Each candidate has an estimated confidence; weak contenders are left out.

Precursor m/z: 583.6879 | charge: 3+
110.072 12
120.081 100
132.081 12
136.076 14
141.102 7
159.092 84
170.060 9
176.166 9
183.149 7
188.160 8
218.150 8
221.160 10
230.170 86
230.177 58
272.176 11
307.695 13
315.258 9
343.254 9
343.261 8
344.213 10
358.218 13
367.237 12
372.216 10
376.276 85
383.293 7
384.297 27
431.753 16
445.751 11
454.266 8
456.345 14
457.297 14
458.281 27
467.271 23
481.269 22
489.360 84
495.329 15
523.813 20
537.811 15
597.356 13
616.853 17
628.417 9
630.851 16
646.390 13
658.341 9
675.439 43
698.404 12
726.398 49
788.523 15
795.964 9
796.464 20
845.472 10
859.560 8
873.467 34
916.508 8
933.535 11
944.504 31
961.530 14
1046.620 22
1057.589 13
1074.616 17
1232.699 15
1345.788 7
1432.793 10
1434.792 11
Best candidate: [TMT6plex]-IDREFALWLK[TMT6plex] - 99%
Molecular formula: C78[13C]8H135N17[15N]2O19; Calculated mass: 1748.0391 Da; Share of listed intensity explained: 64%; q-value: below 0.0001; Protein: Structural maintenance of chromosomes flexible hinge domain-containing protein 1 (SMCHD1, A6NHR9); Protein positions: 555-564
Fragment assignments: Imm-F (120.08), Imm-W (159.09), intact tag (230.17), b3++ (307.70), a1 (315.26), b1 (343.25), b4++ (372.22), y1 (376.28), b5++ (445.75), b2 (458.28), b6++ (481.27), y2 (489.36), b7++ (537.81), b3-NH3 (597.36), b8++ (630.85), y8++ (646.39), y3 (675.44), b4-NH3 (726.40), y4 (788.52), y5 (859.56), b5-NH3 (873.47), a6 (933.54), b6-NH3 (944.50), b6 (961.53), a7 (1046.62), b7-NH3 (1057.59), b7 (1074.62)

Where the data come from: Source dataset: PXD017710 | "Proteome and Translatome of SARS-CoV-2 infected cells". Source species: Homo sapiens. Experimental condition: run type: fraction series; material: cells; fraction: 7. The digesting enzyme was trypsin. Mass spectrometer: Q Exactive HF. Fragmentation method: HCD.